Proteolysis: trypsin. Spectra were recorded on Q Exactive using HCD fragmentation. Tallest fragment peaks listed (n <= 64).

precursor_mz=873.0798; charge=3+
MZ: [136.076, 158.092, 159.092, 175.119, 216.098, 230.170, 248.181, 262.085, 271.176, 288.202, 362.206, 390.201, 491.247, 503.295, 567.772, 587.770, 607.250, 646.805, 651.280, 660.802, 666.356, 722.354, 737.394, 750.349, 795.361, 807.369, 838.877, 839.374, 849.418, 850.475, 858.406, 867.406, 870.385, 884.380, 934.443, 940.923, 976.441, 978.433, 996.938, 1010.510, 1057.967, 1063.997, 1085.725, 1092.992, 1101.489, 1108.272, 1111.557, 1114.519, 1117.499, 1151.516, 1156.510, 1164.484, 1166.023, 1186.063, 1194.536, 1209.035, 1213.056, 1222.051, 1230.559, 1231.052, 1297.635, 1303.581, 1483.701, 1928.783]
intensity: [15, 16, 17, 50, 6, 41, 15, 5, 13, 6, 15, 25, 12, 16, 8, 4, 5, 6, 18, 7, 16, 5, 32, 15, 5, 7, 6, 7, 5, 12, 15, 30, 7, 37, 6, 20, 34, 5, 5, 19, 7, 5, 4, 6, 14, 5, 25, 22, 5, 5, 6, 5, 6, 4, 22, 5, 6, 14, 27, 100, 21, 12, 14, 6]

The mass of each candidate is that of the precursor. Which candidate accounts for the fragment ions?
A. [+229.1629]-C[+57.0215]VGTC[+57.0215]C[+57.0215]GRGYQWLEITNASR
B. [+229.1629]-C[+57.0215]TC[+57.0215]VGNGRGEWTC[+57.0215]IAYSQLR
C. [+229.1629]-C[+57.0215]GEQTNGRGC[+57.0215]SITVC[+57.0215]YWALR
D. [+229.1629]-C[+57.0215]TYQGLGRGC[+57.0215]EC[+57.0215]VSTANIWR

[+229.1629]-C[+57.0215]TC[+57.0215]VGNGRGEWTC[+57.0215]IAYSQLR (B). Totals of matched b and y ions: 5 for A, 27 for B, 6 for C and 6 for D.

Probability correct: 99%
Interpreted peaks: 136.076: imm. Y, 158.092: y1-NH3, 159.092: imm. W, 175.119: y1, 216.098: internal SQ, 230.170: tag ion, 262.085: internal TC[+57.0215], 271.176: y2-NH3, 288.202: y2, 362.206: a1, 390.201: b1, 491.247: b2, 503.295: y4, 567.772: b8 2+, 587.770: b9-NH3 2+, 651.280: b3, 660.802: b10 2+, 666.356: y5, 722.354: a4, 737.394: y6, 750.349: b4, 795.361: b12-H2O 2+, 807.369: b5, 850.475: y7, 867.406: precursor-NH3 3+, 884.380: b13 2+, 934.443: y16 2+, 940.923: b14 2+, 976.441: b15 2+, 978.433: b7, 1010.510: y8, 1057.967: b16 2+, 1063.997: y18 2+, 1101.489: b17 2+, 1111.557: y9, 1114.519: y19 2+, 1117.499: b8-NH3, 1156.510: b18-H2O 2+, 1213.056: b19-H2O 2+, 1222.051: b19 2+, 1297.635: y10, 1303.581: b10-NH3, 1483.701: y12